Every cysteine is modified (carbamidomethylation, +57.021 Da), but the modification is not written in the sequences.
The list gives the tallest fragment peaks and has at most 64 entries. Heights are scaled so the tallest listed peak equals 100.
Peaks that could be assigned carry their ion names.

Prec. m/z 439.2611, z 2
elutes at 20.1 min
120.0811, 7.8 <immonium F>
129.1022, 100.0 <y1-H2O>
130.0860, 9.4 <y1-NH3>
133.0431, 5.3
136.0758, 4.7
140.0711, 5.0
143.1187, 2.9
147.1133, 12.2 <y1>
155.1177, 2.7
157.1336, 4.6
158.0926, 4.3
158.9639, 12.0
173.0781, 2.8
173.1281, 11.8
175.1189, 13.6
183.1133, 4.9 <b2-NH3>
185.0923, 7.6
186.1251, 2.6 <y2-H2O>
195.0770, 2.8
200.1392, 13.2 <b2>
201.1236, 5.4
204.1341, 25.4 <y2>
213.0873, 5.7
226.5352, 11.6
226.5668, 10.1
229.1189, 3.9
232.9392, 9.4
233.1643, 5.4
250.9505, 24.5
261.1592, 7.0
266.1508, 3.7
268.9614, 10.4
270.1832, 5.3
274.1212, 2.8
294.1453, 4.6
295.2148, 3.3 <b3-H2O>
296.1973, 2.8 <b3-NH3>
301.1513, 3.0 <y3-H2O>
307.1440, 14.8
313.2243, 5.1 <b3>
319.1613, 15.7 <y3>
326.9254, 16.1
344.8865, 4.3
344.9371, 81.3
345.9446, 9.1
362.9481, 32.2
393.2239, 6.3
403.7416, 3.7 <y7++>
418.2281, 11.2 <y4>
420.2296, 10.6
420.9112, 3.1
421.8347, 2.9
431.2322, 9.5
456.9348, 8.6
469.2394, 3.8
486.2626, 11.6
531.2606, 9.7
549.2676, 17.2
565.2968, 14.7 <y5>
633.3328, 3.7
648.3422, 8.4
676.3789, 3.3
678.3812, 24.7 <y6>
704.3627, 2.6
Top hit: AKLFVDGK
P(correct): 99%
Modified residues: none; Theoretical neutral mass: 876.5069 Da; Cleavages seen: 7 of 7; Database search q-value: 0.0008; Neutral mass: 876.508 Da; Stretches of unproven order: none

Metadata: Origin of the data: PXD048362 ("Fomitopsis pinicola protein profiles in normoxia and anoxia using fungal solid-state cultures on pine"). The sample was prepared from Fomitopsis pinicola. Cleaved with trypsin. Which instrument? Orbitrap Exploris 480.